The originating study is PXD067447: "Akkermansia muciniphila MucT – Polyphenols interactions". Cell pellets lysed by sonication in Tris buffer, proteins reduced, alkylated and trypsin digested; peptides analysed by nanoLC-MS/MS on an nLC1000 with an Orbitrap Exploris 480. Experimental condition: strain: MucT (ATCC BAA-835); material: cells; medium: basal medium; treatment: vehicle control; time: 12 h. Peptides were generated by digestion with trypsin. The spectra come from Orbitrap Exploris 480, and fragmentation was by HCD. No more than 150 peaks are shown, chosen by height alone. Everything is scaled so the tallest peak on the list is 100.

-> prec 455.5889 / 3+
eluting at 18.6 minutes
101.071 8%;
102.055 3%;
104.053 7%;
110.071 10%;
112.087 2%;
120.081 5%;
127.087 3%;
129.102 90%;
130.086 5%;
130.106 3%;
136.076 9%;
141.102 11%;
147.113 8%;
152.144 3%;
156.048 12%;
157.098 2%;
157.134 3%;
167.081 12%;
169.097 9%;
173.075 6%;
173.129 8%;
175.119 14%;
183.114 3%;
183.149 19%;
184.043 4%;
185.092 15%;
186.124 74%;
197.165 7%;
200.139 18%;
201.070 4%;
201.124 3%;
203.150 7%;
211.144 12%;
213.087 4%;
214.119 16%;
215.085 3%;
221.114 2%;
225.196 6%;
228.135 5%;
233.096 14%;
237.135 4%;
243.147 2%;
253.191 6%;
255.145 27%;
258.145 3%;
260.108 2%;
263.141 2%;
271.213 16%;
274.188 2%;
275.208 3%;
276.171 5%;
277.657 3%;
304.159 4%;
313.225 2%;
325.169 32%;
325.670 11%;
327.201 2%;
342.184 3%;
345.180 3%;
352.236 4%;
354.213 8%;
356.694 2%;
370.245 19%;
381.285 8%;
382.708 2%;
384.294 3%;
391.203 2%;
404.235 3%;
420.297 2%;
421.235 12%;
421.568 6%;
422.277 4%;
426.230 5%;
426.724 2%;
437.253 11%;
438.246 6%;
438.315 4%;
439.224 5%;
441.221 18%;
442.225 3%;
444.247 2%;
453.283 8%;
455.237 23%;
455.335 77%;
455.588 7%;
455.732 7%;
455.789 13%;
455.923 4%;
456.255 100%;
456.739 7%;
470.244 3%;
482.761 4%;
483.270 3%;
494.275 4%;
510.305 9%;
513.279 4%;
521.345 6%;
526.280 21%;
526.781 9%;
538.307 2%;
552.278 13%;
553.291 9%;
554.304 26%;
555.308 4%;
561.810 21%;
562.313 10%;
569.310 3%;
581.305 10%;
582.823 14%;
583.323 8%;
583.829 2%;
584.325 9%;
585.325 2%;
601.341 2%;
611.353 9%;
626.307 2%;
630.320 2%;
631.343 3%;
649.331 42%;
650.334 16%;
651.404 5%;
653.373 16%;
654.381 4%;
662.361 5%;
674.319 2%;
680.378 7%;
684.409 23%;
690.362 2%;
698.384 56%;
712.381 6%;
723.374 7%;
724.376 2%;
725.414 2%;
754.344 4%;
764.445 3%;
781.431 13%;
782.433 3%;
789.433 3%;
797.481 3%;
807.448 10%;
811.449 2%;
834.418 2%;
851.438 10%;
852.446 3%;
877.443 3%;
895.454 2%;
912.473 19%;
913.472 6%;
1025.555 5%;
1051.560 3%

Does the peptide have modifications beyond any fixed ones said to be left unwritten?
Nope.

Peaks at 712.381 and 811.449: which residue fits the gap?
The match is valine (V): gap 99.068, residue mass 99.068.

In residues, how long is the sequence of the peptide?
It has 12 residues.

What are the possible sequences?
- GGKPLMQVLHER [99%]

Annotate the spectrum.
y1+ at 175.119, y2+ at 304.159, y3+ at 441.221, y3++ at 221.114, y4+ at 554.304, y4++ at 277.657, y5+ at 653.373, y6+ at 781.431, y7+ at 912.473, y8+ at 1025.555, y8++ at 513.279, y9++ at 561.810, b3+ at 243.147, b5+ at 453.283, b6+ at 584.325, b7+ at 712.381, b7++ at 356.694, b8+ at 811.449, y6-NH3++ at 382.708, y7-NH3+ at 895.454, y9-NH3++ at 553.291, precursor+++ at 455.588, imm Q at 101.071, imm E at 102.055, imm M at 104.053, imm H at 110.071, imm R-NH3 at 112.087, y3+ M+1 at 442.225, precursor+++ M+1 at 455.923, y4+ M+1 at 555.308, y9++ M+1 at 562.313, b6+ M+1 at 585.325, y5+ M+1 at 654.381, y6+ M+1 at 782.433, y7+ M+1 at 913.472

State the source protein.
Nitroreductase (Amuc_0770, B2UQ70), residues 37 to 48.